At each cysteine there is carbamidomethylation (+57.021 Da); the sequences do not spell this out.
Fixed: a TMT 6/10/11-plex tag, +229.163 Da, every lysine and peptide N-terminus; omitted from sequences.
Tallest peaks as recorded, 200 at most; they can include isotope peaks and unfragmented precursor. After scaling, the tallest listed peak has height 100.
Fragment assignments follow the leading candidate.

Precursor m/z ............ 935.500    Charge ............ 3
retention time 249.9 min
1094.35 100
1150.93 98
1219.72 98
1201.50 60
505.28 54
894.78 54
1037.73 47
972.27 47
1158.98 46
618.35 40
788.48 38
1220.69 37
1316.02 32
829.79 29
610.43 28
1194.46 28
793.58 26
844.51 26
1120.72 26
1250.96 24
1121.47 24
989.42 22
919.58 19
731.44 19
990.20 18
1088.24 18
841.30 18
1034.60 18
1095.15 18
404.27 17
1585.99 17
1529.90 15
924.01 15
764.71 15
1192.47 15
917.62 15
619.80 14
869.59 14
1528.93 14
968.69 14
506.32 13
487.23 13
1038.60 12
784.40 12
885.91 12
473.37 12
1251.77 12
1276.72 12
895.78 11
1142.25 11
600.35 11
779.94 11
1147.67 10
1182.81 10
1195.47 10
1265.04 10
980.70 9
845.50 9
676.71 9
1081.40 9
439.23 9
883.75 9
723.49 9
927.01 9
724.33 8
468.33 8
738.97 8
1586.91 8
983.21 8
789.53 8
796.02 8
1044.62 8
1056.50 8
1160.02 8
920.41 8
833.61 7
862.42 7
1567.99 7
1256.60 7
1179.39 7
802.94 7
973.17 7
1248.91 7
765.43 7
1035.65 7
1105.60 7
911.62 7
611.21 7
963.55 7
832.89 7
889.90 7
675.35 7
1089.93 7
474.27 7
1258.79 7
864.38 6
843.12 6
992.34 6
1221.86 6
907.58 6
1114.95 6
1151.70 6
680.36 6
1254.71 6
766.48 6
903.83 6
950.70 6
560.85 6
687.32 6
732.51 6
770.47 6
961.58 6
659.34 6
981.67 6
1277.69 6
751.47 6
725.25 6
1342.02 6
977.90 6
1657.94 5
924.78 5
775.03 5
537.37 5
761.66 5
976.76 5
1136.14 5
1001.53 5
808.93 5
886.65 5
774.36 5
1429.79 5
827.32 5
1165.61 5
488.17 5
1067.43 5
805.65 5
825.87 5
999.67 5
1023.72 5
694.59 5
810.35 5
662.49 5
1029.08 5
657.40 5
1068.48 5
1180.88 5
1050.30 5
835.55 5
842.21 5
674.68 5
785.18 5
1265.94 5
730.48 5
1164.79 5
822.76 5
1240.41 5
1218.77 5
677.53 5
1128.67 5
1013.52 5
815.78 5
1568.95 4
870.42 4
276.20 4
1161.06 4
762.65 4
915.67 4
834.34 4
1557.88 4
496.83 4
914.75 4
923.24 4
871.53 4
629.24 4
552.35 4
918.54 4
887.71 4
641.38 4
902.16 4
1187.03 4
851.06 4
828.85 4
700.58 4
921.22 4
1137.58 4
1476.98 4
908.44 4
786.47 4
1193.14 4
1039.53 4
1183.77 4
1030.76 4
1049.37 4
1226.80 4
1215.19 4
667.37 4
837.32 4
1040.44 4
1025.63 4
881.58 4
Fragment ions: 276.20 y2; 404.27 y3; 505.28 y4; 618.35 y5; 731.44 y6; 919.58 y8; 1034.60 y9; 1147.67 y10; 1276.72 y11; 1585.99 y14; 793.58 y14 2+; 675.35 b4; 788.48 b5; 1120.72 b8; 1219.72 b9; 1429.79 b11; 1528.93 b12; 1657.94 b13; 829.79 b13 2+; 885.91 b14 2+; 972.27 b16 2+; 1037.73 b17 2+; 1094.35 b18 2+; 1150.93 b19 2+; 1201.50 b20 2+; 1316.02 b22 2+; 487.23 y4-H2O; 600.35 y5-H2O; 844.51 y7-H2O; 917.62 b6-H2O; 1192.47 b20-H2O 2+; 488.17 y4-H2O 13C; 506.32 y4 13C; 732.51 y6 13C; 789.53 b5 13C; 845.50 y7-H2O 13C; 918.54 b6-H2O 13C; 920.41 y8 13C; 1035.65 y9 13C; 1220.69 b9 13C; 1277.69 y11 13C; 1529.90 b12 13C; 1586.91 y14 13C
Best hit: DGCLLFGQVPLVEIDGMLLTQTR - 99%
Modifications: only the fixed ones
Monoisotopic mass: 2803.4815 Da
Matched intensity: 47%
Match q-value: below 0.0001
Measured neutral mass: 2803.478 Da

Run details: The sample originates from Rattus norvegicus. Recorded for this sample: strain: Han Wistar (RjHan:WI); time: 12 weeks on diet; diet: CDAA and CSAA animals mixed in one TMT plex. Proteolysis was carried out with trypsin. Peptides were fragmented with CID and the spectra were recorded on Orbitrap Fusion Lumos. Expect fragment mass errors of up to 0.5 m/z.